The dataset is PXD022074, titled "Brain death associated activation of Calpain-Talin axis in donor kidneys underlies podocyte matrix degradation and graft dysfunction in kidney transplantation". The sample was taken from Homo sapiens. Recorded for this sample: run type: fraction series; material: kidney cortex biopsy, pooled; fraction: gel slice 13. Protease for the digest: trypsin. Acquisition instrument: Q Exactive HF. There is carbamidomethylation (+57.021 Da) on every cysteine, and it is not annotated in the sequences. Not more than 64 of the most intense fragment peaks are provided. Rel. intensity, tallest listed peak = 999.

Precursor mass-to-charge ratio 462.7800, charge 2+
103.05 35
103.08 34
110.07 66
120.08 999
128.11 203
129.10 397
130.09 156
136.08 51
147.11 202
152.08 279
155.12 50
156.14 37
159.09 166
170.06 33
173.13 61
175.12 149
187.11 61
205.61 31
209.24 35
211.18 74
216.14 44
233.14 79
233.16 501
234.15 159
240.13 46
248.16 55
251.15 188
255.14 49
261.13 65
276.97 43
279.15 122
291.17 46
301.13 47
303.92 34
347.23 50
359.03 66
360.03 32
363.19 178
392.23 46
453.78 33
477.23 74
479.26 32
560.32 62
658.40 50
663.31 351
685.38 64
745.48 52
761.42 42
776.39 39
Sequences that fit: {"(ac)-HVLSVLSK": "90%"}
Mods: acetylation on the N-terminus | Elemental formula: C42H73N11O12 | Monoisotopic mass: 923.5440 Da | Intensity explained: 34% | Cleavages seen: 7 of 7 | Species: Homo sapiens | Residues whose order the peaks leave open: none
Peak labels:
103.05 35 n/a
103.08 34 n/a
110.07 66 imm H
120.08 999 n/a
128.11 203 n/a
129.10 397 y1-H2O
130.09 156 y1-NH3
136.08 51 n/a
147.11 202 y1
152.08 279 a1
155.12 50 n/a
156.14 37 n/a
159.09 166 n/a
170.06 33 n/a
173.13 61 n/a
175.12 149 n/a
187.11 61 n/a
205.61 31 n/a
209.24 35 n/a
211.18 74 n/a
216.14 44 y2-H2O
233.14 79 n/a
233.16 501 n/a
234.15 159 y2
240.13 46 b4^2
248.16 55 n/a
251.15 188 a2
255.14 49 n/a
261.13 65 b2-H2O
276.97 43 n/a
279.15 122 b2
291.17 46 n/a
301.13 47 n/a
303.92 34 n/a
347.23 50 y3
359.03 66 n/a
360.03 32 n/a
363.19 178 n/a
392.23 46 b3
453.78 33 precursor-H2O^2
477.23 74 n/a
479.26 32 n/a
560.32 62 b5-H2O
658.40 50 n/a
663.31 351 n/a
685.38 64 n/a
745.48 52 y7
761.42 42 n/a
776.39 39 n/a